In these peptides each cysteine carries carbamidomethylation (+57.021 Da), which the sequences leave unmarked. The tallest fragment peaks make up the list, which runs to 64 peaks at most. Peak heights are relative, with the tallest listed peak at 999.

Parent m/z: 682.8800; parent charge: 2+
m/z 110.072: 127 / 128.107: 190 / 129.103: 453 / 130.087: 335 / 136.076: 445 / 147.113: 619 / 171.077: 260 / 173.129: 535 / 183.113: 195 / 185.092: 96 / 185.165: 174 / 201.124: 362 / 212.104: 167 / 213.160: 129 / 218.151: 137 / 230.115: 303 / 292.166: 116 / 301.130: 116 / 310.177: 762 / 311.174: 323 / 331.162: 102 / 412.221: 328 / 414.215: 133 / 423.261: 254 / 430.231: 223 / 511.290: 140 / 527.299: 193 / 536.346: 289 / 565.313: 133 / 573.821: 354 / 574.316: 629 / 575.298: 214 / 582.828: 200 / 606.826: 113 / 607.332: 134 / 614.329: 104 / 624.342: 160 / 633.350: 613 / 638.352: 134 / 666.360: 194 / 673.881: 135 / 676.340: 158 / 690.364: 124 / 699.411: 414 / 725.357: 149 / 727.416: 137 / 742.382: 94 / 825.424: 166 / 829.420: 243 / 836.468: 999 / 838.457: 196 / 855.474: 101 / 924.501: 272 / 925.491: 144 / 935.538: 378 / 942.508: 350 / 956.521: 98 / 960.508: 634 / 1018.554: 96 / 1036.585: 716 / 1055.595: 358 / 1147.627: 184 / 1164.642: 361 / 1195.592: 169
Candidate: VTQTVHYLLYK - fairly confident
Modified residues: none | Molecular formula: C65H101N15O17 | Theoretical neutral mass: 1363.7500 Da | Precursor mass error: -3.3 ppm | Matched intensity: 76% | Protein match: Dual specificity calcium/calmodulin-dependent 3',5'-cyclic nucleotide phosphodiesterase 1C (PDE1C, Q14123) | Neutral mass: 1363.745 Da | Stretches of unproven order: none
Fragment annotation:
m/z 110.072: 127 [imm H] / 128.107: 190 [n/a] / 129.103: 453 [y1-H2O] / 130.087: 335 [y1-NH3] / 136.076: 445 [imm Y] / 147.113: 619 [y1] / 171.077: 260 [n/a] / 173.129: 535 [a2] / 183.113: 195 [b2-H2O] / 185.092: 96 [n/a] / 185.165: 174 [n/a] / 201.124: 362 [b2] / 212.104: 167 [internal TQ-H2O] / 213.160: 129 [n/a] / 218.151: 137 [n/a] / 230.115: 303 [internal TQ] / 292.166: 116 [y2-H2O] / 301.130: 116 [internal HY] / 310.177: 762 [y2] / 311.174: 323 [b3-H2O] / 331.162: 102 [internal TQT] / 412.221: 328 [b4-H2O] / 414.215: 133 [internal HYL] / 423.261: 254 [y3] / 430.231: 223 [b4] / 511.290: 140 [b5-H2O] / 527.299: 193 [internal HYLL] / 536.346: 289 [y4] / 565.313: 133 [n/a] / 573.821: 354 [y9-H2O++] / 574.316: 629 [y9-NH3++] / 575.298: 214 [n/a] / 582.828: 200 [y9++] / 606.826: 113 [n/a] / 607.332: 134 [n/a] / 614.329: 104 [n/a] / 624.342: 160 [y10-H2O++] / 633.350: 613 [y10++] / 638.352: 134 [n/a] / 666.360: 194 [b6] / 673.881: 135 [precursor-H2O++] / 676.340: 158 [n/a] / 690.364: 124 [n/a] / 699.411: 414 [y5] / 725.357: 149 [n/a] / 727.416: 137 [n/a] / 742.382: 94 [n/a] / 825.424: 166 [n/a] / 829.420: 243 [b7] / 836.468: 999 [y6] / 838.457: 196 [n/a] / 855.474: 101 [n/a] / 924.501: 272 [b8-H2O] / 925.491: 144 [n/a] / 935.538: 378 [y7] / 942.508: 350 [b8] / 956.521: 98 [n/a] / 960.508: 634 [n/a] / 1018.554: 96 [n/a] / 1036.585: 716 [y8] / 1055.595: 358 [b9] / 1147.627: 184 [y9-NH3] / 1164.642: 361 [y9] / 1195.592: 169 [n/a]

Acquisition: The sample was taken from Homo sapiens. The fragments were produced by HCD.